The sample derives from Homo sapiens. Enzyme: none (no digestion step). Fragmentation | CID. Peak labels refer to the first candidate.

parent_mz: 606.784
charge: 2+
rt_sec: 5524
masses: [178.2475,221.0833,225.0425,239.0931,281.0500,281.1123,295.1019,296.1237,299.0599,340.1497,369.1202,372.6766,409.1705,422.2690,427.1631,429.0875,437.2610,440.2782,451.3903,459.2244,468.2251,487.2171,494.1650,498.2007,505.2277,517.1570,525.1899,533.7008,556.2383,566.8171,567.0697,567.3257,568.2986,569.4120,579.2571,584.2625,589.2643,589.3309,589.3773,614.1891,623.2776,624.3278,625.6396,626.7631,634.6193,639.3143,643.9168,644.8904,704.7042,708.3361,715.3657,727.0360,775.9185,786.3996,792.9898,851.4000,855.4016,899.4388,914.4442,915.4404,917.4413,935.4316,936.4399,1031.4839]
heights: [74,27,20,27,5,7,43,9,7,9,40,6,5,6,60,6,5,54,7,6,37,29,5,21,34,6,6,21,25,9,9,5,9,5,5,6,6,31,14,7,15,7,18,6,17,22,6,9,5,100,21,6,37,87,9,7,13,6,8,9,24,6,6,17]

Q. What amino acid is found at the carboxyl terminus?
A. Tyrosine, Y.

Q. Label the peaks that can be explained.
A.
| m/z | ion |
|---|---|
| 296.12 | y(2) |
| 340.15 | b(3)-18 |
| 427.16 | y(3) |
| 487.22 | b(4)-18 |
| 498.20 | y(4) |
| 505.23 | b(4) |
| 708.34 | y(6) |
| 715.37 | b(6) |
| 786.40 | b(7) |
| 855.40 | y(7) |
| 899.44 | b(8)-18 |
| 917.44 | b(8) |
| 1031.48 | b(9) |

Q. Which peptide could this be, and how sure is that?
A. {"EEVFPLAMNY": "99%"}

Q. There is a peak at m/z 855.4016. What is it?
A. The identity of the m/z 855.4016 peak is y(7): the last 7 residues (FPLAMNY), charge 1+.